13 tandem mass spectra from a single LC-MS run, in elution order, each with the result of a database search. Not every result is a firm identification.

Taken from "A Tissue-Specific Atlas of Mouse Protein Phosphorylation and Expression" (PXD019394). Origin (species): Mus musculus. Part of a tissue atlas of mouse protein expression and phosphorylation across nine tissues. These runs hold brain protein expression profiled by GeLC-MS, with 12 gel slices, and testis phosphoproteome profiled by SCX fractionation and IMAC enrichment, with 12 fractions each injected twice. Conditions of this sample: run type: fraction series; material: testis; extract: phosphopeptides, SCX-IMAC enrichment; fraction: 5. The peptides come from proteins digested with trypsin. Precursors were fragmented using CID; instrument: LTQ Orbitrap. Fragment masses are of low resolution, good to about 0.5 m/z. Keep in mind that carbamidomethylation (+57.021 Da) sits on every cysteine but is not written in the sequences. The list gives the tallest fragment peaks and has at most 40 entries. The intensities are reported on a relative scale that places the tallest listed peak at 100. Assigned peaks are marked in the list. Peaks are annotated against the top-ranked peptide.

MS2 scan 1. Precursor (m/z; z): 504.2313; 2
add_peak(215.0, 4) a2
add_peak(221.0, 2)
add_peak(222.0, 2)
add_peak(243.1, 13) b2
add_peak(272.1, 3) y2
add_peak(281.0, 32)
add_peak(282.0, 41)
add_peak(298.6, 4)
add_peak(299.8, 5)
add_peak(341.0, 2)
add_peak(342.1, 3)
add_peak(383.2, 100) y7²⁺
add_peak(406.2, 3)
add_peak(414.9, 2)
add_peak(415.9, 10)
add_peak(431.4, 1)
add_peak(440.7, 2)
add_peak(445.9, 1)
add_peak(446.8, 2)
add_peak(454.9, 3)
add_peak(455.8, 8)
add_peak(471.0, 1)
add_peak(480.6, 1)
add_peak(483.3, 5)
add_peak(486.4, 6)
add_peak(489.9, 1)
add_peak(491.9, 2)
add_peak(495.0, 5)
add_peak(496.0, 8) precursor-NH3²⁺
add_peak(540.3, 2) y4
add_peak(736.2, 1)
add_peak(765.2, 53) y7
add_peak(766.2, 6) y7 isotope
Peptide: IEPGAS[Phospho]TPR
Probability correct: 50%
Other contenders: IEPGAST[Phospho]PR (40%)
The peaks do not settle the modification site.
Protein: Ras-specific guanine nucleotide-releasing factor RalGPS2 (Ralgps2, Q9ERD6)
Taxon: Mus musculus
Precursor neutral mass: 1006.448 Da

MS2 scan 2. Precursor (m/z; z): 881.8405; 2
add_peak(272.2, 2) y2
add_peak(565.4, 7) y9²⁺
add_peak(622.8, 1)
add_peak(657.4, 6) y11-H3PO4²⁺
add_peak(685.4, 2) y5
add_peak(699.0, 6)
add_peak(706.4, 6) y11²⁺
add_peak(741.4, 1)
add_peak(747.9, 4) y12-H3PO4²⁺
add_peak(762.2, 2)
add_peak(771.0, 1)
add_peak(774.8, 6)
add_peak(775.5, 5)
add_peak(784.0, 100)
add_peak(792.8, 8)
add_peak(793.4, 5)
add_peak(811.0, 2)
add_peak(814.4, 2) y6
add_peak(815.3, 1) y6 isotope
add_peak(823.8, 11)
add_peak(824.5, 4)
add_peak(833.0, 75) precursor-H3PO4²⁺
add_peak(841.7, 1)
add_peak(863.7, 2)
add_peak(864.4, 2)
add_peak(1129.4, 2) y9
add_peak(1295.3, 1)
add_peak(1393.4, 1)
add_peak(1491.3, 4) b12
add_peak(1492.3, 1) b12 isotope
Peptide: LGT[Phospho]S[Phospho]DGEEERQEPR
Probability correct: 99%
Precursor mass error: +3.2 ppm
Explained intensity: 41%
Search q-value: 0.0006
Protein: tRNA methyltransferase 10 homolog A (Trmt10a, Q8C1Z8)
Taxon: Mus musculus
Precursor neutral mass: 1761.666 Da
Stretches of unproven order: L1-T3, S4-D5, G6-E8, R10-E12, P13-R14

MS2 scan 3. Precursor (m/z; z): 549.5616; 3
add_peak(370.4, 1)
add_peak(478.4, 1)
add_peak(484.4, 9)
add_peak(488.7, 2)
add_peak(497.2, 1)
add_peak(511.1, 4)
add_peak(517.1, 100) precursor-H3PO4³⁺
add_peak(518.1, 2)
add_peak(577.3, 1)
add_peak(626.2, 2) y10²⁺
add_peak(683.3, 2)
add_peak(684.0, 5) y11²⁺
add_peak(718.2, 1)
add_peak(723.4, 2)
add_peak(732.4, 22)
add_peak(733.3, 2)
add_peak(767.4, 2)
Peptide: IS[Phospho]DS[Phospho]ESEELPKPR
Probability correct: 50%
Other contenders: IS[Phospho]DSES[Phospho]EELPKPR (45%)
The peaks do not settle the modification site.
Protein: Protein IWS1 homolog (Iws1, Q8C1D8)
Taxon: Mus musculus
Precursor neutral mass: 1645.663 Da

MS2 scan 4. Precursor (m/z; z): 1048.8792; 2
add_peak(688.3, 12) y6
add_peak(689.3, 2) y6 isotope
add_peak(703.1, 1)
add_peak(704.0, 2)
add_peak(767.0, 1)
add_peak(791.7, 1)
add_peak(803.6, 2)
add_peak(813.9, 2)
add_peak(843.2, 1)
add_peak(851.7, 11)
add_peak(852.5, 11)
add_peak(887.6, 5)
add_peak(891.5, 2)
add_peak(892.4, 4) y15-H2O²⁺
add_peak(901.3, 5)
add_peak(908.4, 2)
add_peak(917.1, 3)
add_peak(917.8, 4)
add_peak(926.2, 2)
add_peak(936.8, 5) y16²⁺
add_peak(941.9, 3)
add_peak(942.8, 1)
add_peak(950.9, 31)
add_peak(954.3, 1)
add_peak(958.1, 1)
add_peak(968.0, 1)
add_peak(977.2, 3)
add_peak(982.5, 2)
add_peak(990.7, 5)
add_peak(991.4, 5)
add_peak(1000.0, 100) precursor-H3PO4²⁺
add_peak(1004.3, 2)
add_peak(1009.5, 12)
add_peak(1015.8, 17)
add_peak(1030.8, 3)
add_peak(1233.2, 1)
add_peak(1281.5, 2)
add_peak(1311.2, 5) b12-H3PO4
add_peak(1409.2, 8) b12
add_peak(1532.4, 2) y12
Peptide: [Gln->pyro-Glu]-QIAGPDS[Phospho]ES[Phospho]DHEPPSEMK
Probability correct: 90%
Precursor mass error: -2.1 ppm
Explained intensity: 48%
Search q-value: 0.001
Protein: Non-SMC condensin I complex, subunit G (Ncapg, E9PWG6)
Taxon: Mus musculus
Precursor neutral mass: 2095.744 Da
Stretches of unproven order: Q1-I2, A3-D6, S7-E12, P13-K18

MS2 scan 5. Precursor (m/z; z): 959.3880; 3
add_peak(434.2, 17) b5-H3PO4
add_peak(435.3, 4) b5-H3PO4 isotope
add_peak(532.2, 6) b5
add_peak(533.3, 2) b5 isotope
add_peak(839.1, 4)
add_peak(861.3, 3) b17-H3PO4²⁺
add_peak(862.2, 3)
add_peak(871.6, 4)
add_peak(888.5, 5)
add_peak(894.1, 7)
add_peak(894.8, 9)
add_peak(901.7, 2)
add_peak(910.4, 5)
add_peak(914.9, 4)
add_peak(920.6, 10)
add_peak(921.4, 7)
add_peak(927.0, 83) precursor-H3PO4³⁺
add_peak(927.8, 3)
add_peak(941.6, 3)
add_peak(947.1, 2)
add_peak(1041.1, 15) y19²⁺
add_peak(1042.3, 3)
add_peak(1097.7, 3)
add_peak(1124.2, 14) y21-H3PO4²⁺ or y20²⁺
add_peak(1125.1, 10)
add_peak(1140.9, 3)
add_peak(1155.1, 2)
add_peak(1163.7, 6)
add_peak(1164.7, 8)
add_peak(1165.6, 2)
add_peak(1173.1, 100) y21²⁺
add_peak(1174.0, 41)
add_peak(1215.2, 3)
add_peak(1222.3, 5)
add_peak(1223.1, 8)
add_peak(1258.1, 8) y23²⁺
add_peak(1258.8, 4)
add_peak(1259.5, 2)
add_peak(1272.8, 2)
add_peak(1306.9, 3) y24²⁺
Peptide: S[Phospho]PPAVPS[Phospho]PPSSTDHSSQFANFNDSSR
Probability correct: 80%
Precursor neutral mass: 2875.142 Da

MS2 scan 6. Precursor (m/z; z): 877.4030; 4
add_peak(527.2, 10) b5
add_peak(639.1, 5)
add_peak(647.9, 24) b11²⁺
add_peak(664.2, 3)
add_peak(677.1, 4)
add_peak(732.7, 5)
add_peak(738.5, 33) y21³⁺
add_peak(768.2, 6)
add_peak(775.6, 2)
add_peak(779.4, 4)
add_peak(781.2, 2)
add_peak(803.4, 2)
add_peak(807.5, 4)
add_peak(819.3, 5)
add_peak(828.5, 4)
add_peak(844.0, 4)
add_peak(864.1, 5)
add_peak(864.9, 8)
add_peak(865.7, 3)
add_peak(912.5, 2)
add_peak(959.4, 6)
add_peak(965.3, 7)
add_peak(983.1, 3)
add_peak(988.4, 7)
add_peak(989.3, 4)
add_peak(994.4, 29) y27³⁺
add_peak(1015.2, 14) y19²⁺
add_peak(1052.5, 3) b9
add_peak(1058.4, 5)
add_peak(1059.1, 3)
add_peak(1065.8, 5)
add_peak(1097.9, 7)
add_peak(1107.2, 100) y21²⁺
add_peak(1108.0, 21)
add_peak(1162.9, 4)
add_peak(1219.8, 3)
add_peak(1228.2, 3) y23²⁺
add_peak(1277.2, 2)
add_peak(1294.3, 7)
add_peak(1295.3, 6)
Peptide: LAQTLSCDYNQPSPEVVSVAASS[Phospho]PTSS[Phospho]PPTKK
Probability correct: 25%
Other contenders: LAQTLSCDYNQPSPEVVSVAAS[Phospho]SPTSS[Phospho]PPTKK (5%); LAQTLSCDYNQPSPEVVSVAASS[Phospho]PTS[Phospho]SPPTKK (5%); LAQTLSCDYNQPSPEVVS[Phospho]VAASSPTSS[Phospho]PPTKK (5%)
The peaks do not settle the modification site.
Precursor neutral mass: 3505.583 Da

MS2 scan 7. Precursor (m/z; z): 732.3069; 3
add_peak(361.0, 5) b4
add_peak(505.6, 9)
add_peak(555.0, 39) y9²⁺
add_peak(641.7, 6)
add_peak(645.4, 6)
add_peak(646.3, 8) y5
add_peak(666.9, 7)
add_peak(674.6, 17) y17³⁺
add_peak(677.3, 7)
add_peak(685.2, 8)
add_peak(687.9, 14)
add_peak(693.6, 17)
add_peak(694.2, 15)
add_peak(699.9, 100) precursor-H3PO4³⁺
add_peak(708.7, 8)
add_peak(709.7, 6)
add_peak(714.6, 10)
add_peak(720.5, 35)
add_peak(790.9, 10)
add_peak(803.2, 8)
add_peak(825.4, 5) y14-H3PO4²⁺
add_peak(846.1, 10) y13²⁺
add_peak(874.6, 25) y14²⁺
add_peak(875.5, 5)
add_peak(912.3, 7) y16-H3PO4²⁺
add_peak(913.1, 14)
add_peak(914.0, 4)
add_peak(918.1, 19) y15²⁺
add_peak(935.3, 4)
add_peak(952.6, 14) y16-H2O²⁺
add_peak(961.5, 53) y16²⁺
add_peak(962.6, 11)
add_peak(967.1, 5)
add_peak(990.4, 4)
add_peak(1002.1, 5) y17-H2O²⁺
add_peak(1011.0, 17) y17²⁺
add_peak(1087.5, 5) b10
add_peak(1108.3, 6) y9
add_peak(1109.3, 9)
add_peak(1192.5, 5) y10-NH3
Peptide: SSVSSGS[Phospho]WKTPPTS[Phospho]PESWK
Probability correct: 45%
Other contenders: SSVSSGSWKT[Phospho]PPTS[Phospho]PESWK (20%); SSVSSGSWKTPPT[Phospho]S[Phospho]PESWK (5%); SSVSSGSWKTPPTS[Phospho]PES[Phospho]WK (5%)
The peaks do not settle the modification site.
Precursor neutral mass: 2193.899 Da

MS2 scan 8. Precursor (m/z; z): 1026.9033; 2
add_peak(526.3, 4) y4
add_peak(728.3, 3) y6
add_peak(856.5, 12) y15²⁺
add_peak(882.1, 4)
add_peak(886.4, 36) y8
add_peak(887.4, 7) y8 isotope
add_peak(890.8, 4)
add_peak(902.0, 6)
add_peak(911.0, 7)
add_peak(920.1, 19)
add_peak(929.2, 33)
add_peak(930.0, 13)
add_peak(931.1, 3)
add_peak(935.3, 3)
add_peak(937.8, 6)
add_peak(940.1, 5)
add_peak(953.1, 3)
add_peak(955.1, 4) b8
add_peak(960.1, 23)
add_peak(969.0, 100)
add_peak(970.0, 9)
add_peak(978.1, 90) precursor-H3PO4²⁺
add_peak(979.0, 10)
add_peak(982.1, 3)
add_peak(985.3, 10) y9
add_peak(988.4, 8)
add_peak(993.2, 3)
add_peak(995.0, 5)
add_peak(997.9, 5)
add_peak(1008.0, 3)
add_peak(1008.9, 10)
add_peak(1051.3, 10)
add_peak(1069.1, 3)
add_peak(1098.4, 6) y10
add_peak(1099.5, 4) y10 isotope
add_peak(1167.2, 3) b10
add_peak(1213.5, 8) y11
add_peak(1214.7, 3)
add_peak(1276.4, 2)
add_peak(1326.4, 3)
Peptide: SSS[Phospho]MSS[Phospho]IDLVSASDDVHR
Probability correct: 30%
Other contenders: SSS[Phospho]MS[Phospho]SIDLVSASDDVHR (25%); S[Phospho]SSMSS[Phospho]IDLVSASDDVHR (10%); S[Phospho]SSMS[Phospho]SIDLVSASDDVHR (10%)
The peaks do not settle the modification site.
Precursor neutral mass: 2051.792 Da

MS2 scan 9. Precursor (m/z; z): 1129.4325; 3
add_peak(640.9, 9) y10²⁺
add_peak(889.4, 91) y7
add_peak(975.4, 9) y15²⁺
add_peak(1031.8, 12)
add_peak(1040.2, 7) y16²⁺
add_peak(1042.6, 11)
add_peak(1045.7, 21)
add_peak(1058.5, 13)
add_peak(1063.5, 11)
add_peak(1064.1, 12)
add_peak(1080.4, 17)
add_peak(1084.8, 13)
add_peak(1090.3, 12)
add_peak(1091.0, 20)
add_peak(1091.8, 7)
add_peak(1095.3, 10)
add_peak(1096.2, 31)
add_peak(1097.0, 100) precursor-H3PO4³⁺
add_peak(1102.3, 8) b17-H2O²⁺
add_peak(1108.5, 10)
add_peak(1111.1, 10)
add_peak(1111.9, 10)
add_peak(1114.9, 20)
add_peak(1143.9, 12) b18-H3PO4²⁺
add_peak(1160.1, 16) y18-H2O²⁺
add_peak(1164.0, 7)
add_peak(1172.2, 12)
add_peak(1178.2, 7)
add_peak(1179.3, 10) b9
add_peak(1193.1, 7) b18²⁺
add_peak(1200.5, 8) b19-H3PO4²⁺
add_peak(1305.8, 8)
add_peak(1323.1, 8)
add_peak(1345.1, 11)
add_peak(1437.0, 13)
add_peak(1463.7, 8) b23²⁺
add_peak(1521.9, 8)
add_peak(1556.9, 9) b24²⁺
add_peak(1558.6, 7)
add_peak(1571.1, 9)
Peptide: YFDT[Phospho]NSEIEEES[Phospho]EEDEDYIPSEDWKK
Probability correct: 20%
Other contenders: YFDTNS[Phospho]EIEEES[Phospho]EEDEDYIPSEDWKK (15%); Y[Phospho]FDTNSEIEEES[Phospho]EEDEDYIPSEDWKK (10%)
The peaks do not settle the modification site.
Precursor neutral mass: 3385.276 Da

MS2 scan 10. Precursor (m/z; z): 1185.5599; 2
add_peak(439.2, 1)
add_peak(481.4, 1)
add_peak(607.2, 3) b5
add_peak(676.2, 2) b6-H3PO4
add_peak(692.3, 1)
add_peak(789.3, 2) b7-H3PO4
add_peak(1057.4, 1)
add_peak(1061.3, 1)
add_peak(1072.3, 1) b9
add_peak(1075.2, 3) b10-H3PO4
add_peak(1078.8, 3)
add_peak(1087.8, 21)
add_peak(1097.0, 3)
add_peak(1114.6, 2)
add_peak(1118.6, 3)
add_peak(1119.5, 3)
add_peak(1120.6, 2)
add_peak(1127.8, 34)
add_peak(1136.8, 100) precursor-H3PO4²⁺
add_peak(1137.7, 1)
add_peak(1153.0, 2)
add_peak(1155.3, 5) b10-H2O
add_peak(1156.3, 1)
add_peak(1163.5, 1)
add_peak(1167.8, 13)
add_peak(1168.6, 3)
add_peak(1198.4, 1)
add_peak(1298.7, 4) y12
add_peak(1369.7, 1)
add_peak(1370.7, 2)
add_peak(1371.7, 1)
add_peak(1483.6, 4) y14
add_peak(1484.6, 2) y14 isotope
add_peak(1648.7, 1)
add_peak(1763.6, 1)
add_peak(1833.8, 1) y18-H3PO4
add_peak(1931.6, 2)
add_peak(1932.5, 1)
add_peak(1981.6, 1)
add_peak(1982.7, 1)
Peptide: TRT[Phospho]PAS[Phospho]INATPANINLADLTR
Probability correct: 70%
Other contenders: T[Phospho]RTPAS[Phospho]INATPANINLADLTR (15%)
The peaks do not settle the modification site.
Precursor neutral mass: 2369.105 Da

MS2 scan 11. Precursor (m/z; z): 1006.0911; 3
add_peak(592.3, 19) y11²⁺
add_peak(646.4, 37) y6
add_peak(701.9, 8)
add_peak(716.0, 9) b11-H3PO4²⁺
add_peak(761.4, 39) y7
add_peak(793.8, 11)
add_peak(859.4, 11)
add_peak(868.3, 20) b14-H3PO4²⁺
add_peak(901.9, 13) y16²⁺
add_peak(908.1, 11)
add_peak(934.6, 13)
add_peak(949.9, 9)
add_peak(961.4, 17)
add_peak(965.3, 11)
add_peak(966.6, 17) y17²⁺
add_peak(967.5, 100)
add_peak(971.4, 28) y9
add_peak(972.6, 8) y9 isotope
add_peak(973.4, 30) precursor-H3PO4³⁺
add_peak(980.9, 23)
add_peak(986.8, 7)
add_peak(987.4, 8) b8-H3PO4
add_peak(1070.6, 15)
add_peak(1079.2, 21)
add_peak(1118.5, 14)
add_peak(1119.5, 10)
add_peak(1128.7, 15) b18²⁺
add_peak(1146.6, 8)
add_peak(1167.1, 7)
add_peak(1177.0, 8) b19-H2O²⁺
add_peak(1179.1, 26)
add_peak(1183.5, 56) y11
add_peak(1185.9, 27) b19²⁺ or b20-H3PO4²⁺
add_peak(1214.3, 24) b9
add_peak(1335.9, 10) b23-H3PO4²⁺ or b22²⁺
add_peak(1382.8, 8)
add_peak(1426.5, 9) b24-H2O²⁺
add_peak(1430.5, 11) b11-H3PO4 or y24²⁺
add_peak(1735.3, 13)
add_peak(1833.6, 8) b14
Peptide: RQFDEES[Phospho]LES[Phospho]FSSMPDPIDPTTVTK
Probability correct: 35%
Other contenders: RQFDEES[Phospho]LESFS[Phospho]SMPDPIDPTTVTK (30%); RQFDEES[Phospho]LESFSS[Phospho]MPDPIDPTTVTK (15%)
The peaks do not settle the modification site.
Protein: Pericentriolar material 1 protein (Pcm1, Q9R0L6)
Taxon: Mus musculus
Precursor neutral mass: 3015.251 Da

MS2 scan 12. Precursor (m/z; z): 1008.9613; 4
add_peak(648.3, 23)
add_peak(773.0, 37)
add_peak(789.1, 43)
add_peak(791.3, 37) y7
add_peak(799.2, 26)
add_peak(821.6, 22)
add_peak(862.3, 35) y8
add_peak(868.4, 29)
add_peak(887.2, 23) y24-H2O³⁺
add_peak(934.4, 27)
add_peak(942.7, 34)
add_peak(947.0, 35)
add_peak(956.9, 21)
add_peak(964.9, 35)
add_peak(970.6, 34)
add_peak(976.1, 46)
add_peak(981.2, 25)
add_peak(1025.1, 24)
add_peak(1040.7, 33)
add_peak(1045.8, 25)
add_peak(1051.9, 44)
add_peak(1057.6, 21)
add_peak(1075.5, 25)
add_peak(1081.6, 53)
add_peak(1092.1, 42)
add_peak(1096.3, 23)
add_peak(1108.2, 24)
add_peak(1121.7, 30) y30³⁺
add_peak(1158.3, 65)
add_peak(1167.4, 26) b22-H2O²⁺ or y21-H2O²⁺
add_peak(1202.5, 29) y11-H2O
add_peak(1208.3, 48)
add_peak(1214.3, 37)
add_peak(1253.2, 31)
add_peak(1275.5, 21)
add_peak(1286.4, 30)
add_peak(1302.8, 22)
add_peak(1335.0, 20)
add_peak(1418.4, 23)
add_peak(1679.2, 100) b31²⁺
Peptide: NSGPVSEVNTGFS[Phospho]PEVKEELNGSFLNQTEADPSVDMK
Probability correct: 30%
Other contenders: NSGPVSEVNTGFSPEVKEELNGS[Phospho]FLNQTEADPSVDMK (10%); NSGPVS[Phospho]EVNTGFSPEVKEELNGSFLNQTEADPSVDMK (5%); NS[Phospho]GPVSEVNTGFSPEVKEELNGSFLNQTEADPSVDMK (5%)
The peaks do not settle the modification site.
Precursor neutral mass: 4031.816 Da

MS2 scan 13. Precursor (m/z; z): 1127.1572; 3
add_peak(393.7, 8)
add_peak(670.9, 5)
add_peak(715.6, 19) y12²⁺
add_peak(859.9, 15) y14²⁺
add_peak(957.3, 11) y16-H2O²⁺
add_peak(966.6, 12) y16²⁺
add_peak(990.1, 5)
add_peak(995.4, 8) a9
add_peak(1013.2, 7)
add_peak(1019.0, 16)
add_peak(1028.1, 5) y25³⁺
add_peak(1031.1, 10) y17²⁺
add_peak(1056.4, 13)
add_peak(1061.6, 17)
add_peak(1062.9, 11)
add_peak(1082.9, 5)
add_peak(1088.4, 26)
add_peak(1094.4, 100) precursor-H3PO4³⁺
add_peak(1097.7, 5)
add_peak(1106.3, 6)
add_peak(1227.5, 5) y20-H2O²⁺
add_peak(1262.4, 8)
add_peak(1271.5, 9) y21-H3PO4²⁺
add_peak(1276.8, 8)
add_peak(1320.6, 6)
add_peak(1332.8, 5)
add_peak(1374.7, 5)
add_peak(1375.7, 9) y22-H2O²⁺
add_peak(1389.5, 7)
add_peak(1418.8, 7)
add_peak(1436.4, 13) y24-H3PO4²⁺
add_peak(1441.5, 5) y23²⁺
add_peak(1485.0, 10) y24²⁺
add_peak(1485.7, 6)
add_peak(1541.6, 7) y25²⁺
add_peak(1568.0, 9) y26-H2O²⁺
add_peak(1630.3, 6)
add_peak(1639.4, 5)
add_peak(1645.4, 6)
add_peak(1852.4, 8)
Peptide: LLALSNES[Phospho]DS[Phospho]EENVCEAELDTDLFPRPR
Probability correct: 70%
Other contenders: LLALS[Phospho]NESDS[Phospho]EENVCEAELDTDLFPRPR (10%); LLALS[Phospho]NES[Phospho]DSEENVCEAELDTDLFPRPR (10%)
The peaks do not settle the modification site.
Protein: DDB1- and CUL4-associated factor 5 (Dcaf5, Q80T85)
Taxon: Mus musculus
Precursor neutral mass: 3378.450 Da